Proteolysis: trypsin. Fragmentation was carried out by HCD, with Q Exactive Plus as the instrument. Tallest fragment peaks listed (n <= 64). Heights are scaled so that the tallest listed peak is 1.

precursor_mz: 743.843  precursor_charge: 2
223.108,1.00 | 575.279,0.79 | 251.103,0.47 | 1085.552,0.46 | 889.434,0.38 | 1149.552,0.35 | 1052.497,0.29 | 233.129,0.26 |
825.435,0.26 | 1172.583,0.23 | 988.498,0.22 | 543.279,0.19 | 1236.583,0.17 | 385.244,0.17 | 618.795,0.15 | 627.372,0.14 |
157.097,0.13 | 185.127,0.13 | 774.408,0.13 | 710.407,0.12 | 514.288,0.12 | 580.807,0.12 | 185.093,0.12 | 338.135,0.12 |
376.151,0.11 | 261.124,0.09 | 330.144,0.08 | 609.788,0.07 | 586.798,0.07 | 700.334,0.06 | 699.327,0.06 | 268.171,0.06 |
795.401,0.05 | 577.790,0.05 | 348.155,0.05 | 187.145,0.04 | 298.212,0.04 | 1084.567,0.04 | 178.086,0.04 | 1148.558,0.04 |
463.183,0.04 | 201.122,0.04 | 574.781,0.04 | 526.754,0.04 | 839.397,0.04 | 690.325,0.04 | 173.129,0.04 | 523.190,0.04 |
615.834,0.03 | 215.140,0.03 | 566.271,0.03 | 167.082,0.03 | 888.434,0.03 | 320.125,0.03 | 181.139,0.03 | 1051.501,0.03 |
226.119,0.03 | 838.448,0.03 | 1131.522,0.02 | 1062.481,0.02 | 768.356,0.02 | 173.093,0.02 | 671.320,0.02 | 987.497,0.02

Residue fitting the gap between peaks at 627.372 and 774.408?
The difference is 147.036, which corresponds to methionine (M) with oxidation, residue mass 147.035.

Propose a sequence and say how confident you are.
SYSPYDM(+15.99)LESIR(+10.01) - 0.99

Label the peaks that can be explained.
223.108 = a(2) | 575.279 = y(9)(2+) | 251.103 = b(2) | 1085.552 = y(9)-CH4SO | 889.434 = y(7) | 1149.552 = y(9) | 1052.497 = y(8) | 233.129 = internal PY-CO | 825.435 = y(7)-CH4SO | 1172.583 = y(10)-CH4SO | 988.498 = y(8)-CH4SO | 543.279 = y(9)-CH4SO(2+) | 1236.583 = y(10) | 385.244 = y(3) | 618.795 = y(10)(2+) | 627.372 = y(5) | 157.097 = internal SP-CO | 185.127 = y(1) | 774.408 = y(6) | 710.407 = y(6)-CH4SO | 514.288 = y(4) | 185.093 = internal SP | 338.135 = b(3) | 376.151 = internal PYD | 261.124 = internal PY | 330.144 = internal YSP-H2O | 609.788 = y(10)-H2O(2+) | 586.798 = y(10)-CH4SO(2+) | 348.155 = internal YSP | 298.212 = y(2) | 463.183 = internal SPYD | 201.122 = internal SI | 526.754 = y(8)(2+) | 173.129 = internal SI-CO | 523.190 = internal PYDM(+15.99) | 566.271 = y(9)-H2O(2+) | 167.082 = internal SP-H2O | 320.125 = b(3)-H2O